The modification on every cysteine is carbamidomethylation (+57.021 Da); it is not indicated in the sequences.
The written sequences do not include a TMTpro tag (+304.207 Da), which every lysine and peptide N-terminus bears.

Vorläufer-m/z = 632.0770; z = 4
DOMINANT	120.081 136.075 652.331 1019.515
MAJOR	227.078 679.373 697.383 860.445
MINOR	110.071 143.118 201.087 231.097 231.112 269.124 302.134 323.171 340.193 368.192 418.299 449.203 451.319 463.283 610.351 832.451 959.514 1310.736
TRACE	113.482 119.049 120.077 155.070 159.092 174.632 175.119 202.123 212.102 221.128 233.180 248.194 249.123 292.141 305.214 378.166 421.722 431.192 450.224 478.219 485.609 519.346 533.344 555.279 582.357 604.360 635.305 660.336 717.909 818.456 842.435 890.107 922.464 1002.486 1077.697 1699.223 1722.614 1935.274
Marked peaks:
175.119 → y1 +R
555.279 → y4 +GHW
652.331 → y5 +P
922.464 → y8 +NGV
1019.515 → y9 +P
463.283 → b2 +GT
610.351 → b3 +F
697.383 → b4 +S
860.445 → b5 +Y
959.514 → b6 +V
635.305 → y5-NH3
1002.486 → y9-NH3
679.373 → b4-H2O
842.435 → b5-H2O
582.357 → a3
832.451 → a5
201.087 → internal EA
212.102 → internal PN
221.128 → internal TF-CO
231.097 → internal TE
231.112 → internal TF-H2O
249.123 → internal TF
269.124 → internal PNG
292.141 → internal PGH
302.134 → internal TEA
368.192 → internal VPNG
378.166 → internal FTE
449.203 → internal FTEA
478.219 → internal PGHW
110.071 → imm. H
120.081 → imm. F
136.075 → imm. Y
159.092 → imm. W
305.214 → cleaved tag
Suggested sequence: GTFSYVFTEAVPNGVPGHWR, probability 99%
Elemental formula: C112[13C]7H170N28[15N]2O31
Intensity explained: 81%
Bond coverage: 10 of 19
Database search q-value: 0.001
Residues whose order the peaks leave open: G1-T2, F7-V11, N13-V15, G17-W19

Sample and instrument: The peptides come from proteins digested with trypsin. Which instrument? Orbitrap Exploris 480. Where isotope peaks gave a fragment's charge, it was converted to its singly charged m/z.